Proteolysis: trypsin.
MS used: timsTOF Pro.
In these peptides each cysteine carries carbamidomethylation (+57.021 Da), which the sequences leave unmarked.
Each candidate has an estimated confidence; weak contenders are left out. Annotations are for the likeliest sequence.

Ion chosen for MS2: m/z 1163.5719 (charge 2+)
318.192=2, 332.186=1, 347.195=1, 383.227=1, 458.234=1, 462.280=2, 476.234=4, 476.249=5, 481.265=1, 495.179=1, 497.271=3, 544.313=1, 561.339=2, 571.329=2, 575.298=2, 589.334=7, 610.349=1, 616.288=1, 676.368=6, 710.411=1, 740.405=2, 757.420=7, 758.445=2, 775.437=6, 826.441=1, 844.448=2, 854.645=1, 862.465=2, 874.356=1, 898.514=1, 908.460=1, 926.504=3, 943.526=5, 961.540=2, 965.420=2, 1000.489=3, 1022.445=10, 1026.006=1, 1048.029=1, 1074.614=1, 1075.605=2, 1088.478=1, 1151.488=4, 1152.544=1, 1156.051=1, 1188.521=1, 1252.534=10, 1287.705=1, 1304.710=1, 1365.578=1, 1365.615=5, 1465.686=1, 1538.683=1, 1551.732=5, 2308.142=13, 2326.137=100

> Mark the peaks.
347.195  y_3 +AEK
476.234  y_4 +E
575.298  y_5 +V
965.420  y_9
1022.445  y_10 +G
1151.488  y_11 +E
1252.534  y_12 +T
1365.615  y_13 +L
1551.732  y_15 +SV
476.249  b_4
589.334  b_5 +I
676.368  b_6 +S
775.437  b_7 +V
862.465  b_8 +S
961.540  b_9 +V
1074.614  b_10 +L
1304.710  b_12 +TE
458.234  b_4-H2O
571.329  b_5-H2O
757.420  b_7-H2O
844.448  b_8-H2O
943.526  b_9-H2O
1287.705  b_12-NH3
561.339  a_5
2326.137  p

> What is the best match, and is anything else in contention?
QSIFISVSVLTEGGGEM[+15.9949]VEAEK [99%]

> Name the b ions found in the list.
b4, b5, b6, b7, b8, b9, b10 and b12.

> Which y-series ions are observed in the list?
y3, y4, y5, y9, y10, y11, y12, y13 and y15.

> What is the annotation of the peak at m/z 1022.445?
m/z: 1022.445 | Ion: y_10 | Description: the last 10 residues (GGGEMVEAEK), charge 1+